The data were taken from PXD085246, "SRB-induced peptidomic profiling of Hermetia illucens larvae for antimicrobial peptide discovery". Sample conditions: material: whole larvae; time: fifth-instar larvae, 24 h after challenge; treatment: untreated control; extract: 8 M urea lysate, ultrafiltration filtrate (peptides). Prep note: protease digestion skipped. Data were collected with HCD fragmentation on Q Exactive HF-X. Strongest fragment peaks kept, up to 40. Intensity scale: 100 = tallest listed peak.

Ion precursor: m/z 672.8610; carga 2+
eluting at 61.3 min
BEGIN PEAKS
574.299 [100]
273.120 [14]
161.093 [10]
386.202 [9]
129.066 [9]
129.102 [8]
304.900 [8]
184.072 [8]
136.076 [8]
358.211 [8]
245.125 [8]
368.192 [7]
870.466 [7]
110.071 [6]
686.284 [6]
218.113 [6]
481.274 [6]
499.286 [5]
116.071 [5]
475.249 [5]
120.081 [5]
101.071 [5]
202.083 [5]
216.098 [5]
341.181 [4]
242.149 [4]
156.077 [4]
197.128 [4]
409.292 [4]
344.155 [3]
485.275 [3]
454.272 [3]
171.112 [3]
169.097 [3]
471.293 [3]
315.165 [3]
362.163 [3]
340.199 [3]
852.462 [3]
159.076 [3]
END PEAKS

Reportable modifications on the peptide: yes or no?
No modifications to list.

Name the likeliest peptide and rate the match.
GSGALLGSGAVLGSGAA, 99%

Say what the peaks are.
161.09 [y2], 218.11 [y3], 362.16 [y5], 475.25 [y6], 202.08 [b3], 273.12 [b4], 386.20 [b5], 499.29 [b6], 870.47 [b11], 344.16 [y5-H2O], 184.07 [b3-H2O], 368.19 [b5-H2O], 481.27 [b6-H2O], 852.46 [b11-H2O], 245.13 [a4], 358.21 [a5], 471.29 [a6], 216.10 [internal SGA], 242.15 [internal GAL], 315.17 [internal LGSG]

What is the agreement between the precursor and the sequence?
Error +2.2 ppm vs. calculated m/z 672.8595.